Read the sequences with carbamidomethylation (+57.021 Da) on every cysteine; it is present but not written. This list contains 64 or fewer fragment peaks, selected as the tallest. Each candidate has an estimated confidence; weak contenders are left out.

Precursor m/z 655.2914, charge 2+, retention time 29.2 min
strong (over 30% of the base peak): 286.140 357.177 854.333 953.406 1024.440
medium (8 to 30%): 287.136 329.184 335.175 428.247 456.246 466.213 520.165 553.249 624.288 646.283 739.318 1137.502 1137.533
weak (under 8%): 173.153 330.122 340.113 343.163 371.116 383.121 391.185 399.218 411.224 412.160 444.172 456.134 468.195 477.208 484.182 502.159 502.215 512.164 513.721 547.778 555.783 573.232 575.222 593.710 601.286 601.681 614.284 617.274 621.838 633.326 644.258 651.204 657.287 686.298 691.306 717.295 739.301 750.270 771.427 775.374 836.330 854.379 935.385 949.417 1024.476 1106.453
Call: GDIAVDDASMMKG - high, 99%
Modified residues: none
Formula: C52H88N14O21S2
Calculated monoisotopic mass: 1308.5690 Da
Mass error: -0.6 ppm
Share of listed intensity explained: 72%
Bonds covered: 10 of 12
Protein: NADH-quinone oxidoreductase subunit K (nuoK, B8GWU1)
Location: 89-101
Order not shown by the fragments: G1-D2, K12-G13
Peak assignments:
286.140  b3+
329.184  a4+
335.175  y3+
357.177  b4+
391.185  int(MMK)
428.247  a5+
456.246  b5+
466.213  y4+
477.208  y9++
553.249  y5+
624.288  y6+
646.283  precursor-H2O++
686.298  b7+
739.318  y7+
836.330  y8-H2O+
854.333  y8+
935.385  y9-H2O+
953.406  y9+
1024.440  y10+
1106.453  b11+
1137.533  y11+

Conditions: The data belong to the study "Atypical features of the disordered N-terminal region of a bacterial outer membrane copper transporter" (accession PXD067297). Taxonomy: Caulobacter vibrioides NA1000. Recorded for this sample: strain: NA1000; medium: PYE. The protease here was trypsin. Run on timsTOF Pro.